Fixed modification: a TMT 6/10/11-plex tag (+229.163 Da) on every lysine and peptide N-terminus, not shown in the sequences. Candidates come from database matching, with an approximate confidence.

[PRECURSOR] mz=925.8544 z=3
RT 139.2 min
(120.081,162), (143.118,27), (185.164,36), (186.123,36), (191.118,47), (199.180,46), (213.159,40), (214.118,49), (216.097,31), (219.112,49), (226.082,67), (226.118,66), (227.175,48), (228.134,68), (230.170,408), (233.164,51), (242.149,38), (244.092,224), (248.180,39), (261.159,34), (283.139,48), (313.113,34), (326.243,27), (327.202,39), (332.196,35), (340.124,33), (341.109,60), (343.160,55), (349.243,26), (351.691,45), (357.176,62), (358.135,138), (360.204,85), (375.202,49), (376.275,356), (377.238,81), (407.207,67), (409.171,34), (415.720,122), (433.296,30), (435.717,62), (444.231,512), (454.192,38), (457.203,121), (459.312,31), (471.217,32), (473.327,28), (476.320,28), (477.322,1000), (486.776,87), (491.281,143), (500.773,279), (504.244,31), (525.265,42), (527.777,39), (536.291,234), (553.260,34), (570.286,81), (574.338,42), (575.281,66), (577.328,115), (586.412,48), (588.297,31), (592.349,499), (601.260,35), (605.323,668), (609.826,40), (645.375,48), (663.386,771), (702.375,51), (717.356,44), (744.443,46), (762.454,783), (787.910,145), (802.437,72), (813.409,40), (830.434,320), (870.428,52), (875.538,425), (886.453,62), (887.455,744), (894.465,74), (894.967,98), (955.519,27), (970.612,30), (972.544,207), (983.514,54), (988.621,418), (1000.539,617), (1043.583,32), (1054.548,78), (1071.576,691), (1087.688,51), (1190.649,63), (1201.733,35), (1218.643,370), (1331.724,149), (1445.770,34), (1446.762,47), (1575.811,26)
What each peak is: 376.275 [y1 +K]; 477.322 [y2 +T]; 592.349 [y3 +D]; 663.386 [y4 +A]; 332.196 [y4²⁺]; 762.454 [y5 +V]; 875.538 [y6 +I]; 988.621 [y7 +L]; 1087.688 [y8 +V]; 1201.733 [y9 +N]; 377.238 [b1 +F]; 491.281 [b2 +N]; 605.323 [b3 +N]; 702.375 [b4 +P]; 830.434 [b5 +Q]; 887.455 [b6 +G]; 1000.539 [b7 +I]; 1071.576 [b8 +A]; 1218.643 [b9 +F]; 1331.724 [b10 +L]; 1445.770 [b11 +N]; 459.312 [y2-H2O]; 574.338 [y3-H2O]; 645.375 [y4-H2O]; 744.443 [y5-H2O]; 970.612 [y7-H2O]; 588.297 [b3-NH3]; 813.409 [b5-NH3]; 870.428 [b6-NH3]; 983.514 [b7-NH3]; 1054.548 [b8-NH3]; 349.243 [a1]; 577.328 [a3]; 802.437 [a5]; 972.544 [a7]; 1043.583 [a8]; 1190.649 [a9]; 185.164 [internal VL-CO]; 186.123 [internal NV-CO]; 191.118 [internal AF-CO]; 199.180 [internal LI-CO]; 213.159 [internal VL]; 214.118 [internal NV]; 216.097 [internal NE-CO]; 219.112 [internal AF]; 226.082 [internal NE-H2O]; 226.118 [internal PQ]; 227.175 [internal LI]; 228.134 [internal LN]; 233.164 [internal FL-CO]; 242.149 [internal GIA]; 244.092 [internal NE]; 261.159 [internal FL]; 283.139 [internal PQG]; 326.243 [internal VLI]; 327.202 [internal NVL]; 340.124 [internal NEN-H2O]; 343.160 [internal ENV]; 357.176 [internal LNE]; 358.135 [internal NEN]; 375.202 [internal FLN]; 457.203 [internal NENV]; 471.217 [internal LNEN]; 504.244 [internal FLNE]; 120.081 [imm F]; 230.170 [cleaved tag]; 1446.762 [b11 iso1]
Matches:
1) FNNPQGIAFLNENVLIVADTK, 0.99
Modified residues: only the fixed ones; Elemental formula: C121[13C]8H205N29[15N]2O36; Error: +1.5 ppm; Explained intensity: 81%; Source protein: RE33981p (anon-EST:Posey268, Q9W5T4); Position in protein: 279-299; Measured neutral mass: 2774.541 Da

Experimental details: Taxon: Drosophila melanogaster. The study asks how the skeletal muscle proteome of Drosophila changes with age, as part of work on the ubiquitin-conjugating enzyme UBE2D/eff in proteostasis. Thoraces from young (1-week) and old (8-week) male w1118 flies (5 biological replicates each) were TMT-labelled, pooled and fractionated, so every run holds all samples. Sample details: run type: fraction series; strain: w1118; material: thorax (skeletal muscle), male; mixed conditions: age 1 week and 8 weeks; fraction: 2. The enzyme used for digestion was trypsin. The spectra come from Orbitrap Fusion, and fragmentation was by HCD.